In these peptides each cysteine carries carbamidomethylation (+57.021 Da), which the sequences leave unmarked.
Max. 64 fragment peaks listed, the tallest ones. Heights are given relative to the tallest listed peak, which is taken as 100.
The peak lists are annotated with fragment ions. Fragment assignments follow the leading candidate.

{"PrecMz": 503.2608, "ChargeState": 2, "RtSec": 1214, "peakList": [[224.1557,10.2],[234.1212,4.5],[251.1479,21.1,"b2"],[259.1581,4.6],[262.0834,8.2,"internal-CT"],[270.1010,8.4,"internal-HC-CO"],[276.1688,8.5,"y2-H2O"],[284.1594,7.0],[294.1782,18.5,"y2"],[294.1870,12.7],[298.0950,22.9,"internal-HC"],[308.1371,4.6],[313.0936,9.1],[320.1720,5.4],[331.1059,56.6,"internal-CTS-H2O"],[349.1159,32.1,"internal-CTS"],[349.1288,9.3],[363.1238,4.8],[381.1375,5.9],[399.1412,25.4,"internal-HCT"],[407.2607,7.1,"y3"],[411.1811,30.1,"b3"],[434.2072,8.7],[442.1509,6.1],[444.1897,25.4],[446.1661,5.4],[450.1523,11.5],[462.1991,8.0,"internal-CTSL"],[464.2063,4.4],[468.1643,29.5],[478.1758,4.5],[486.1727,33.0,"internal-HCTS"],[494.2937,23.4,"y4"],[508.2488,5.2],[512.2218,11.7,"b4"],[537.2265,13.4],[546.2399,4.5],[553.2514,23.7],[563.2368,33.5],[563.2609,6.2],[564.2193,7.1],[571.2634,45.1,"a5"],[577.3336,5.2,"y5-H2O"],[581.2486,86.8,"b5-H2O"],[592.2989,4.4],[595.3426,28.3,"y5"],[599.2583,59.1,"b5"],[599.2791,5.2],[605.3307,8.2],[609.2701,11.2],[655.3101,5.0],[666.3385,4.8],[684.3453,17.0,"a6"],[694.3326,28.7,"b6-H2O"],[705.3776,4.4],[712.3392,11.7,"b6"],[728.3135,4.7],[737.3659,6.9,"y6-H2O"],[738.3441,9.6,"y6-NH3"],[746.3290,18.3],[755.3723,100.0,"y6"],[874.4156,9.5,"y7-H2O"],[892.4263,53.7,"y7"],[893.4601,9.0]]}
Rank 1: LHCTSLFK
Confidence in the match: near certain
Modified residues: only the fixed ones
Chemical formula: C45H72N12O12S
Theoretical neutral mass: 1004.5113 Da
Error: -4.3 ppm
Matched intensity: 69%
Bonds covered: 6 of 7
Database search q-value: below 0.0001
Neutral mass: 1004.507 Da
Order not fixed by the main ion series: F7-K8

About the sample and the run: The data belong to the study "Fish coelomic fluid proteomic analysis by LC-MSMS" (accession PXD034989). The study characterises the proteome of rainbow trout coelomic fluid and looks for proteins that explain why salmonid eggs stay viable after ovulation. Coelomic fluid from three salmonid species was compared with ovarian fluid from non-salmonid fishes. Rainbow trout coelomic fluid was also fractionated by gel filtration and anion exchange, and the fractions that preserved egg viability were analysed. Proteolysis: trypsin. Recorded on timsTOF Pro.